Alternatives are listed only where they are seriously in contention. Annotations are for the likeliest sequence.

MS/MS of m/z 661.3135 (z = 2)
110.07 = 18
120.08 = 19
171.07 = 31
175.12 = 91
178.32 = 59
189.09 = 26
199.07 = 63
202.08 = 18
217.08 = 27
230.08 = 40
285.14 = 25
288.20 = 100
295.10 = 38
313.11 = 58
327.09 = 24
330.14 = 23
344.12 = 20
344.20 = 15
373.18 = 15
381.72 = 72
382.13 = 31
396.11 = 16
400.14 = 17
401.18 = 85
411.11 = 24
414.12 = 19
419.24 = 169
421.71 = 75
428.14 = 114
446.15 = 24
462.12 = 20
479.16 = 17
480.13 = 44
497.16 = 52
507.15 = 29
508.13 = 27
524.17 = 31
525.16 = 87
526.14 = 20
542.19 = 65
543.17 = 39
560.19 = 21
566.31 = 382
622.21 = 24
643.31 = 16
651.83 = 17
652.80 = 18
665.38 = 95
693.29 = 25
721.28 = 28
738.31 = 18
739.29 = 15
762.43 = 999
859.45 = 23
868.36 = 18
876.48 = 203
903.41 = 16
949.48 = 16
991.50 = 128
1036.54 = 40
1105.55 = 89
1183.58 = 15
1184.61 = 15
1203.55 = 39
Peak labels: y(1) +R (175.12) | y(2) +L (288.20) | y(3) +M (419.24) | y(4) +F (566.31) | y(5) +V (665.38) | y(6) +P (762.43) | y(6)++ (381.72) | y(7) +N (876.48) | y(8) +D (991.50) | y(9) +N (1105.55) | b(2) +ES (217.08) | b(4) +ND (446.15) | b(5) +N (560.19) | y(7)-NH3 (859.45) | b(2)-H2O (199.07) | b(3)-H2O (313.11) | b(4)-H2O (428.14) | b(5)-H2O (542.19) | b(5)-NH3 (543.17) | b(7)-H2O (738.31) | b(7)-NH3 (739.29) | a(2) (189.09) | precursor-NH3++ (652.80) | internal SN (202.08) | internal ND (230.08) | internal NDN (344.12) | internal PVF (344.20) | immonium F (120.08)
Best match: ESNDNPVFMLR [99%]
Elemental formula: C56H88N16O19S
Calculated monoisotopic mass: 1320.6132 Da
Error: -0.6 ppm
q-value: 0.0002
Stretches of unproven order: E1-S2

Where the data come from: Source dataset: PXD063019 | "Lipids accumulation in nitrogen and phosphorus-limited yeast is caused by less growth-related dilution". The study covers Yarrowia lipolytica and Rhodotorula toruloides. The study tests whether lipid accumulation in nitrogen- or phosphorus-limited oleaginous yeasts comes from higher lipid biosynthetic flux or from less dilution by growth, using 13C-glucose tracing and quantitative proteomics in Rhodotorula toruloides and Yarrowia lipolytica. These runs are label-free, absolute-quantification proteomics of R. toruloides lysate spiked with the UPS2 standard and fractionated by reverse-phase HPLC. Experimental condition: strain: IFO0880; material: cells; method: label-free data-dependent acquisition, Orbitrap Fusion Lumos. Enzyme used for proteolysis: trypsin. Acquired with HCD fragmentation.